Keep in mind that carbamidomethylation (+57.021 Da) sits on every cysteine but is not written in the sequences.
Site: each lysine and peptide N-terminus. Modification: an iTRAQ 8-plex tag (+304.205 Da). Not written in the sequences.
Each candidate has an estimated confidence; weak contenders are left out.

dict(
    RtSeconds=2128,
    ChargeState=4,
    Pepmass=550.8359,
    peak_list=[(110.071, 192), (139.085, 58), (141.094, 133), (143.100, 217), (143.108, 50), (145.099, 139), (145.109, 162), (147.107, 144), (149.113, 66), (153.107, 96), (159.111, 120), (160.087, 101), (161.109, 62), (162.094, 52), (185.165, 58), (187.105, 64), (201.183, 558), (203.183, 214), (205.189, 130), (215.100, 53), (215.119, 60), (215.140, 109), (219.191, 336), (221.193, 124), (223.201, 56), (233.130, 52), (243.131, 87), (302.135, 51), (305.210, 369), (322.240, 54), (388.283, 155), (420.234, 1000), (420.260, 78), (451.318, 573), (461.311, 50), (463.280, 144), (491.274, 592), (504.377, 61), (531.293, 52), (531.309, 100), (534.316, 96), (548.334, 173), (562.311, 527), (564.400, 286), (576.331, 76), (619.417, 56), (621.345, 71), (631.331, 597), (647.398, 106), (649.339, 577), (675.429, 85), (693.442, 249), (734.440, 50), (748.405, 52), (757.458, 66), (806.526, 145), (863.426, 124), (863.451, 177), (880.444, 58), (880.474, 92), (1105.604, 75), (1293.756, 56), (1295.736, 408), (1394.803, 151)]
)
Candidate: DAASVDKVLELK
ID confidence: firm
Mods: only the fixed ones
Molecular formula: C77[13C]21H170N23[15N]3O29
Monoisotopic mass: 2199.3243 Da
Error: -4.4 ppm
Explained intensity: 60%
Cleavages seen: 10 of 11
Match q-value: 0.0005
From protein: Heterogeneous nuclear ribonucleoprotein D-like (Hnrnpdl, Q9Z130)
Taxon: Mus musculus
Neutral mass: 2199.314 Da
Annotated peaks:
159.111,int SV-CO
187.105,int SV
215.100,int VD
215.140,int LE-CO
243.131,int LE
302.135,int SVD
305.210,intact tag
420.234,b1
451.318,y1
463.280,a2
491.274,b2
534.316,a3
548.334,int DK
562.311,b3
564.400,y2
621.345,a4
631.331,b4-H2O
647.398,int VDK
649.339,b4
675.429,y3-H2O
693.442,y3
748.405,b5
806.526,y4
1295.736,b7
1394.803,b8

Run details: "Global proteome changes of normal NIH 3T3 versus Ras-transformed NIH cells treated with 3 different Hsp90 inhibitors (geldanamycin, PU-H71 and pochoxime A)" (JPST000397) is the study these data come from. The analysed material came from Mus musculus. The sample: material: cultured fibroblast cells; time: 24 h treatment; medium: DMEM with 10% fetal bovine serum; mixed in run: normal NIH-3T3 and Ras-transformed NIH-3T3 cells treated with vehicle (DMSO), geldanamycin, PU-H71 or pochoxime A. Protein cleavage by trypsin. Spectrometer: TripleTOF 5600.